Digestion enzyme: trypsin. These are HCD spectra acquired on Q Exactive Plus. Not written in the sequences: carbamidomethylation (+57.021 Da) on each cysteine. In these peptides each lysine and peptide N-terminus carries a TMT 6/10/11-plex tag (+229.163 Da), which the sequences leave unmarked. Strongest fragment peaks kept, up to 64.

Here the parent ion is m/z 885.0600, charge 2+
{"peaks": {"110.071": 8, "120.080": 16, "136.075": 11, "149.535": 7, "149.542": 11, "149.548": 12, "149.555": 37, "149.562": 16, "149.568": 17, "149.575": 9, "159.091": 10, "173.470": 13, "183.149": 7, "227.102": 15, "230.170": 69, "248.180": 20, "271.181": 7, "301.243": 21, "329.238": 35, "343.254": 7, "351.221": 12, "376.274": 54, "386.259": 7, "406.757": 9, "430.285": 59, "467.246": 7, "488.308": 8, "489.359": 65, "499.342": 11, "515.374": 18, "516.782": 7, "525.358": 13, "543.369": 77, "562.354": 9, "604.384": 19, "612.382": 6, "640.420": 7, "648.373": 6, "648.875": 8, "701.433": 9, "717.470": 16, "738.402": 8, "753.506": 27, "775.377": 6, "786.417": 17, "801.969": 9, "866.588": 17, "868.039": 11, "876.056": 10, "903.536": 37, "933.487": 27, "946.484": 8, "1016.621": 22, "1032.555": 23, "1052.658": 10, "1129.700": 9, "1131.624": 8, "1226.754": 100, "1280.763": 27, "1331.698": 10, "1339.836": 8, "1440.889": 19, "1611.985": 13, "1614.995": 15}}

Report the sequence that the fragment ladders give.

From precursor m/z 885.0600 and charge 2+, the neutral mass comes to 1768.105 Da.

The y ladder begins at 19.018 (water plus a proton) and is read from the C-terminus:
y1 376.274: +357.256 = K(+229.16)
y2 489.359: +113.085 = L/I
y3 604.384: +115.025 = D
y4 717.470: +113.086 = L/I
y(n) 903.536: +186.066 = possibly W, or A + D, or E + G (order not shown)
y(n) 1016.621: +113.085 = L/I
y(n) 1129.700: +113.079 = L/I
y(n) 1226.754: +97.054 = P
y(n) 1339.836: +113.082 = L/I
y(n) 1440.889: +101.053 = T
Interval from the last y ion to the full peptide (MH+): 328.22 = V with the terminal +229.16

Take a proton (1.007) as the start and read the b series from the N-terminus:
b1 329.238: +328.231 = V with the terminal +229.16
b2 430.285: +101.047 = T
b3 543.369: +113.084 = L/I
b4 640.420: +97.051 = P
b5 753.506: +113.086 = L/I
b6 866.588: +113.082 = L/I
b(n) 1052.658: +186.070 = possibly W, or A + D, or E + G (order not shown)
b(n) 1280.763: +228.105 = possibly D + L/I, or E + V, or M + P, or N + N (order not shown)
What is left from the last b ion to MH+ less water: 470.34 = possibly K(+229.16) + L/I (order not shown)

The steps fix VTLPLL<186.070>LDLK, where a mass stands for residues that they leave open. L = Leu or Ile.

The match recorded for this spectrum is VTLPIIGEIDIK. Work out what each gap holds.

186.070: GE, 186.064 by calculation
Peptide mass: 1768.112 Da (calculated).

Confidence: secure
Annotation:
* 230.17 = whole tag
* 301.24 = a1
* 329.24 = b1
* 376.27 = y1
* 430.29 = b2
* 489.36 = y2
* 515.37 = a3
* 525.36 = b3-H2O
* 543.37 = b3
* 604.38 = y3
* 640.42 = b4
* 717.47 = y4
* 753.51 = b5
* 866.59 = b6
* 876.06 = precursor-H2O++
* 903.54 = y6
* 1016.62 = y7
* 1052.66 = b8
* 1129.70 = y8
* 1226.75 = y9
* 1280.76 = b10
* 1339.84 = y10
* 1440.89 = y11